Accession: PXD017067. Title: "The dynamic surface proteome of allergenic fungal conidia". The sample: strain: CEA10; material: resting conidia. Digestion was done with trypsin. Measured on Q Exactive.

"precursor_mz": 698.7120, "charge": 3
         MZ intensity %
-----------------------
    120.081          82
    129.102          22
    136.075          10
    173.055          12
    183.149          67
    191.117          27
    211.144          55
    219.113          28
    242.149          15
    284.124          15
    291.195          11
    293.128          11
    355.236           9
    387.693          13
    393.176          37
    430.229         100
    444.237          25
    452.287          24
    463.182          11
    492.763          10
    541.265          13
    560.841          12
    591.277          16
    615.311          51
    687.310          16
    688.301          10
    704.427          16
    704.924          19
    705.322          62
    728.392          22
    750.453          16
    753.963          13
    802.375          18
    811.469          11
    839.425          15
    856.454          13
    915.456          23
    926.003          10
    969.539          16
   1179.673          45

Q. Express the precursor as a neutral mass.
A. Neutral mass: 2093.114 Da; formula: (m/z − 1.00728) × 3.

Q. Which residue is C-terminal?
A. K, lysine.

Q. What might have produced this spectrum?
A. FADEKNPIPLLQIGQPGEK
Confidence in the match: 0.99
Other possibilities: n/a

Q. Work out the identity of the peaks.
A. 430.229 = y(4); 120.081 = Imm-F; 183.149 = int(PI-CO); 705.322 = b(6); 211.144 = int(PI); 615.311 = y(6); 1179.673 = y(11); 393.176 = b(7)-NH3²⁺; 219.113 = b(2); 191.117 = a(2); 452.287 = int(PLLQ); 915.456 = b(8); 728.392 = y(7); 129.102 = y(1)-H2O; 802.375 = b(7); 591.277 = b(5); 687.310 = b(6)-H2O; 969.539 = y(9); 284.124 = int(PGE); 839.425 = y(8)-NH3; 242.149 = int(LQ); 856.454 = y(8); 541.265 = y(5)-NH3; 463.182 = b(4); 688.301 = b(6)-NH3; 355.236 = int(LLQ)

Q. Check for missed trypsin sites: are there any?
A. 1 missed: after K5.

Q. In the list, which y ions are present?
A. y4, y6, y7, y8, y9 and y11.

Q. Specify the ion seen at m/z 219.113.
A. m/z 219.113: b(2), the first 2 residues (FA), charge 1+.